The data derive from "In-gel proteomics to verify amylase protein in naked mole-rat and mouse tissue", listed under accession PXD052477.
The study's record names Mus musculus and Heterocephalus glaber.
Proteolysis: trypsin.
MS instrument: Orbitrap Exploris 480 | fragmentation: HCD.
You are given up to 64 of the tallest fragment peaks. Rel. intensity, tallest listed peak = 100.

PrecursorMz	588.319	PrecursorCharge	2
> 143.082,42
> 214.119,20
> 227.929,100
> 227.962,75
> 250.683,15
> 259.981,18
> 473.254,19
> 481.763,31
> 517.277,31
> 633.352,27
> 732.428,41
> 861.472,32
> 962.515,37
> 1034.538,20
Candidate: AAATEVKEQTK
Est. probability: 99%
PTMs: none
Theoretical neutral mass: 1174.6194 Da
Explained intensity: 55%
Cleavages seen: 5 of 10
Measured neutral mass: 1174.623 Da
Specificity: one end was not made by the enzyme
Stretches of unproven order: K7-K11
Marked peaks: 633.35 (y5), 732.43 (y6 +V), 861.47 (y7 +E), 962.52 (y8 +T), 481.76 (y8^2), 517.28 (y9^2 +A), 143.08 (b2 +AA), 214.12 (b3 +A), 473.25 (y8-17^2)